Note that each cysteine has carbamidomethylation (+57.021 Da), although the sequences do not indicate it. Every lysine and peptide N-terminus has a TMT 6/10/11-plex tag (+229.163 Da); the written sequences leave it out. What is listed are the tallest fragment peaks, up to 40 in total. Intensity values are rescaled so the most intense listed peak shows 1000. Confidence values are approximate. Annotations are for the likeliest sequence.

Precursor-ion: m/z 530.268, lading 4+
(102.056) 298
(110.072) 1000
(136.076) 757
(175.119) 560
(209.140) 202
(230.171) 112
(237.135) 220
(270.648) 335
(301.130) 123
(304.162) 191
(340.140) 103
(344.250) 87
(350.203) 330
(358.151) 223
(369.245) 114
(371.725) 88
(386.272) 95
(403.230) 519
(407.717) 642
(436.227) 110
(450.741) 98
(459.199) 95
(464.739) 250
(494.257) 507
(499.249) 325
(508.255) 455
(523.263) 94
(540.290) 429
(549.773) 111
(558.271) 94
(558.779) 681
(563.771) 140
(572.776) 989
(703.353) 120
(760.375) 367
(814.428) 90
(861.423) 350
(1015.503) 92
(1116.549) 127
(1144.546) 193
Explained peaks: 175.12 (y1), 304.16 (y2), 403.23 (y3), 540.29 (y4), 270.65 (y4²⁺), 703.35 (y5), 760.38 (y6), 861.42 (y7), 386.27 (b1), 350.20 (b4²⁺), 814.43 (b5), 407.72 (b5²⁺), 436.23 (b6²⁺), 464.74 (b7²⁺), 1015.50 (b8), 508.26 (b8²⁺), 1144.55 (b9), 572.78 (b9²⁺), 523.26 (y4-NH3), 499.25 (b8-H2O²⁺), 563.77 (b9-H2O²⁺), 1116.55 (a9), 209.14 (int HV-CO), 237.14 (int HV), 301.13 (int YH), 358.15 (int GYH), 459.20 (int TGYH), 102.06 (immonium E), 110.07 (immonium H), 136.08 (immonium Y), 230.17 (tag ion)
Peptide call: RPTDDGGSEITGYHVER
P(correct): 99%
PTMs: only the fixed ones | Formula: C86[13C]4H141N26[15N]O32 | Calculated monoisotopic mass: 2117.0340 Da | Share of listed intensity explained: 84% | Backbone bonds with an ion: 14 of 16 | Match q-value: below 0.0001 | Protein: Titin (Ttn, A2ASS6) | Species: Mus musculus | Neutral mass: 2117.043 Da | Order taken from the database: P2-D4

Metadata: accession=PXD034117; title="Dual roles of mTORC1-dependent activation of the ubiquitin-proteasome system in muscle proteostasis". Origin (species): Mus musculus. Sample conditions: material: skeletal muscle. Digestion protease: trypsin. Measurements were performed with Q Exactive HF as the instrument.